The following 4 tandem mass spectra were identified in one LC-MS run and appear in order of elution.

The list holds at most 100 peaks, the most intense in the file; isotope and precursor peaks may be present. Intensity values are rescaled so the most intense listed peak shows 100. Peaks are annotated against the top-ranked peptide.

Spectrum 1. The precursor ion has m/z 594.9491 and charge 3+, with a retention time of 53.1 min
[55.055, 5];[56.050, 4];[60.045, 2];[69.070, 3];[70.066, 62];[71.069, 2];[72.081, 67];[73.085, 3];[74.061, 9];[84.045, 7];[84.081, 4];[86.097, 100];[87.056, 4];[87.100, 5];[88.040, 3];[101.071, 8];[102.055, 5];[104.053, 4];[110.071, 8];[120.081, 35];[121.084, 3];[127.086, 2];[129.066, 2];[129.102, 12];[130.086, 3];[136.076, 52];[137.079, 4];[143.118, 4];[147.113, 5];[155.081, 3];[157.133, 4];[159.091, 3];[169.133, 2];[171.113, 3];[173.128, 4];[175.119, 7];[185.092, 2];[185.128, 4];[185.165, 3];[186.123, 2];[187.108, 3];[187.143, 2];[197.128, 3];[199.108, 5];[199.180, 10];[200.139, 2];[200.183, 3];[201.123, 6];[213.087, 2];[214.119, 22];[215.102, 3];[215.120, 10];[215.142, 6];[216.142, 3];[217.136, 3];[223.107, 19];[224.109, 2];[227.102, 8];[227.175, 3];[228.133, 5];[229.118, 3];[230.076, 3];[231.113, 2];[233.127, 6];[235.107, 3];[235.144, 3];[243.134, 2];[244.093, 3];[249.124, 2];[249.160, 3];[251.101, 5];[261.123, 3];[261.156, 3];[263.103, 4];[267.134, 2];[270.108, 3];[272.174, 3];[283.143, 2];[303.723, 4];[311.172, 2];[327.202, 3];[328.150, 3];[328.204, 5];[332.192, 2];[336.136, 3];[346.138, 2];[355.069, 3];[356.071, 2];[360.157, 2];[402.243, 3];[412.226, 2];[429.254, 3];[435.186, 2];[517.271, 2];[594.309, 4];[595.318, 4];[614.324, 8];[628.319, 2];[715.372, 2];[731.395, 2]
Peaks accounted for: 175.119 -> y1, 402.243 -> y3, 517.271 -> y4, 614.324 -> y5, 715.372 -> y6, 263.103 -> b2, 435.186 -> b4, 346.138 -> b3-H2O, 235.107 -> a2, 328.150 -> internal-PET, 70.066 -> imm(P), 72.081 -> imm(V), 74.061 -> imm(T), 84.045 -> imm(E-H2O), 88.040 -> imm(D), 101.071 -> imm(Q), 102.055 -> imm(E), 120.081 -> imm(F), 136.076 -> imm(Y), 71.069 -> imm(P) iso1, 73.085 -> imm(V) iso1, 121.084 -> imm(F) iso1, 137.079 -> imm(Y) iso1
ID: FDTAFPYPETPDQVR
Est. probability: 0.99
Other possibilities: none

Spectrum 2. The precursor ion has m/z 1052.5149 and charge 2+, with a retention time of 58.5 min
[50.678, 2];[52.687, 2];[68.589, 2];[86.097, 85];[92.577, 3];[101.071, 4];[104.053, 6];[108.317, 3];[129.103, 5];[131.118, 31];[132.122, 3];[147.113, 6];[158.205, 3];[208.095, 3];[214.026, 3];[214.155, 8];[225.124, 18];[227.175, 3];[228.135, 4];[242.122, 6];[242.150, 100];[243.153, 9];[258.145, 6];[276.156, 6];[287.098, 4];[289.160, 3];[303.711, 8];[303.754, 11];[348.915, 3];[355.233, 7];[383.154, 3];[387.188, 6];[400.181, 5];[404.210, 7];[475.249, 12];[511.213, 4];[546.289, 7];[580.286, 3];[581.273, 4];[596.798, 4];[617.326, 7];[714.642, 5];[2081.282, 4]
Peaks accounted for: 147.113 -> y1, 276.156 -> y2, 404.210 -> y3, 475.249 -> y4, 546.289 -> y5, 617.326 -> y6, 242.150 -> b2, 355.233 -> b3, 129.103 -> y1-H2O, 258.145 -> y2-H2O, 387.188 -> y3-NH3, 225.124 -> b2-NH3, 214.155 -> a2, 228.135 -> internal-IN, 287.098 -> internal-NGD, 400.181 -> internal-INGD, 86.097 -> imm(L/I), 101.071 -> imm(Q), 243.153 -> b2 iso1
ID: LQINGDELNFVEDAAAQEK
Est. probability: 0.90
Other possibilities: none

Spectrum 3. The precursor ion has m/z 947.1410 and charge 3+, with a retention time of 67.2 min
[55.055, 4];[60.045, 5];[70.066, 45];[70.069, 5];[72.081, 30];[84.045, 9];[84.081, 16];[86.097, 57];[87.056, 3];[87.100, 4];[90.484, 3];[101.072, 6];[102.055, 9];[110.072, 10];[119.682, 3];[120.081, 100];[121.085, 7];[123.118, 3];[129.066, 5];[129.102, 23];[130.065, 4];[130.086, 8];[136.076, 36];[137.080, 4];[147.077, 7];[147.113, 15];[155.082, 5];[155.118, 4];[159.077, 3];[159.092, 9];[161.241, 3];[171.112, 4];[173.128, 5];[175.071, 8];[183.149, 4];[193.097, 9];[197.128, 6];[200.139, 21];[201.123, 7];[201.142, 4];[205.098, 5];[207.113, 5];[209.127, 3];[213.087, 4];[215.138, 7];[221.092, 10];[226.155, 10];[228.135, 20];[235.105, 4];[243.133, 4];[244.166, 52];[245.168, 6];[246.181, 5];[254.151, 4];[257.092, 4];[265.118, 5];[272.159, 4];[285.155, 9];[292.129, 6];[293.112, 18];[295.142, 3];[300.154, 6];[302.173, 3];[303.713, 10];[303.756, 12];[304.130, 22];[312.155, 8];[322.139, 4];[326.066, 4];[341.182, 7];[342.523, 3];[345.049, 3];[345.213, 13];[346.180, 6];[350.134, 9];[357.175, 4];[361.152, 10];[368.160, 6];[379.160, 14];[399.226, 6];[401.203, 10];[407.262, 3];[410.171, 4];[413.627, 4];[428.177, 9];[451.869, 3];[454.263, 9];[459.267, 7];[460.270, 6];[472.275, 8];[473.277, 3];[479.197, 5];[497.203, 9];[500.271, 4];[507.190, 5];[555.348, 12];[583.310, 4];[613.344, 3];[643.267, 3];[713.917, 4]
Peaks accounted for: 147.113 -> y1, 244.166 -> y2, 345.213 -> y3, 555.348 -> y5, 175.071 -> b2, 322.139 -> b3, 379.160 -> b4, 129.102 -> y1-H2O, 130.086 -> y1-NH3, 226.155 -> y2-H2O, 304.130 -> b3-H2O, 361.152 -> b4-H2O, 60.045 -> a1, 147.077 -> a2, 159.077 -> internal-TG, 171.112 -> internal-GL, 173.128 -> internal-IS-CO, 193.097 -> internal-GY-CO, 197.128 -> internal-IT-H2O, 201.123 -> internal-IS, 205.098 -> internal-FG, 207.113 -> internal-SF-CO, 215.138 -> internal-IT, 221.092 -> internal-GY, 235.105 -> internal-SF, 243.133 -> internal-EI, 254.151 -> internal-ITG-H2O, 265.118 -> internal-YE-CO, 272.159 -> internal-ITG, 292.129 -> internal-SFG, 293.112 -> internal-YE, 300.154 -> internal-GLE, 302.173 -> internal-SIT, 350.134 -> internal-GYE, 368.160 -> internal-FGY, 399.226 -> internal-GLEV, 401.203 -> internal-TGLE, 497.203 -> internal-FGYE, 70.066 -> imm(P), 72.081 -> imm(V), 84.045 -> imm(E-H2O), 84.081 -> imm(K-NH3), 86.097 -> imm(L/I), 102.055 -> imm(E), 110.072 -> imm(H), 120.081 -> imm(F), 136.076 -> imm(Y), 87.100 -> imm(L/I) iso1, 121.085 -> imm(F) iso1, 137.080 -> imm(Y) iso1, 245.168 -> y2 iso1
ID: SSFGYEISITGLEVIGESHDYPITPK
Est. probability: 0.90
Other possibilities: none

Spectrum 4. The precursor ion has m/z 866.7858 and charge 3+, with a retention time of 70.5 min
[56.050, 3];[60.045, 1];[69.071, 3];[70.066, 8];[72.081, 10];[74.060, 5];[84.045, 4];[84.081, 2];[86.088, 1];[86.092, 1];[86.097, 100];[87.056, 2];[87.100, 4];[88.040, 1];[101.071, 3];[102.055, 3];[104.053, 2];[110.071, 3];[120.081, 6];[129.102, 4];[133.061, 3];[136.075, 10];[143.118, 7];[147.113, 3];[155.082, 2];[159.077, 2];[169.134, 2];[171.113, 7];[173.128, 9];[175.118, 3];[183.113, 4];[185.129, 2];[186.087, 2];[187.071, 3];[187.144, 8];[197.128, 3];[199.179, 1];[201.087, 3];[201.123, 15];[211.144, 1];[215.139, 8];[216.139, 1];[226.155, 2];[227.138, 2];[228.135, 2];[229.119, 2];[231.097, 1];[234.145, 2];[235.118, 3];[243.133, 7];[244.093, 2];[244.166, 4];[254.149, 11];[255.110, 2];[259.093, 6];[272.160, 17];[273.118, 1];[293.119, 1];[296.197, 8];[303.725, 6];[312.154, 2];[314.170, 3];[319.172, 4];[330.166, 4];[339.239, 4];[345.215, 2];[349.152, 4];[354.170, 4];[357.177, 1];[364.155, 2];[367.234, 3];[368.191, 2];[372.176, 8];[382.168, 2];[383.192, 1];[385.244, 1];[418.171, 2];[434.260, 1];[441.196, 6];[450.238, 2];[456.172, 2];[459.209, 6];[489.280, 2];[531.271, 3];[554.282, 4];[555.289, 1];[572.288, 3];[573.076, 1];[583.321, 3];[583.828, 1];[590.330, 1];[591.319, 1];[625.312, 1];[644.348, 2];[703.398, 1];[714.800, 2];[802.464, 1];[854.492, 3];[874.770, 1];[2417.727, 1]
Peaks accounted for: 175.118 -> y1, 319.172 -> y3, 489.280 -> y5, 590.330 -> y6, 703.398 -> y7, 802.464 -> y8, 583.321 -> y11++, 201.123 -> b2, 572.288 -> b5, 183.113 -> b2-H2O, 296.197 -> b3-H2O, 554.282 -> b5-H2O, 173.128 -> a2, 143.118 -> internal-GI-CO, 159.077 -> internal-TG, 171.113 -> internal-GI, 185.129 -> internal-LA, 186.087 -> internal-GQ, 187.144 -> internal-LT-CO, 197.128 -> internal-LT-H2O, 201.087 -> internal-AE, 211.144 -> internal-IP, 215.139 -> internal-LT, 228.135 -> internal-GIG, 229.119 -> internal-EV, 231.097 -> internal-EE-CO, 235.118 -> internal-PH, 243.133 -> internal-IE, 254.149 -> internal-LTG-H2O, 255.110 -> internal-GQS-H2O, 259.093 -> internal-EE, 272.160 -> internal-LTG, 273.118 -> internal-GQS, 312.154 -> internal-SIE-H2O, 314.170 -> internal-ELA, 330.166 -> internal-SIE, 349.152 -> internal-YGQ, 372.176 -> internal-IEE, 385.244 -> internal-LTGI, 459.209 -> internal-SIEE, 60.045 -> imm(S), 70.066 -> imm(P), 72.081 -> imm(V), 74.060 -> imm(T), 84.045 -> imm(E-H2O), 86.097 -> imm(L/I), 101.071 -> imm(Q), 102.055 -> imm(E), 110.071 -> imm(H), 136.075 -> imm(Y), 87.100 -> imm(L/I) iso1, 555.289 -> b5-H2O iso1, 583.828 -> y11++ iso1
ID: ISIEELAEYGQSIPHEVLTGIGSR
Est. probability: 0.90
Other possibilities: none

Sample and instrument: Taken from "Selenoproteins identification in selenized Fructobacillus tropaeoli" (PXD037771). The origin of the sample is Fructobacillus tropaeoli. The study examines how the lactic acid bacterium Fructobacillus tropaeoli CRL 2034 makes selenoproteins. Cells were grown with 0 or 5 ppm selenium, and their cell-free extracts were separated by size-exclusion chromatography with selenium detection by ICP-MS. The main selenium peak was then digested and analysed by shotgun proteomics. Experimental condition: strain: CRL 2034; material: cell-free extract; medium: MRSf; time: 24 h growth; extract: size-exclusion chromatography selenium peak fraction, trypsin digest. The protease here was trypsin. Recorded with HCD fragmentation (instrument: Q Exactive HF).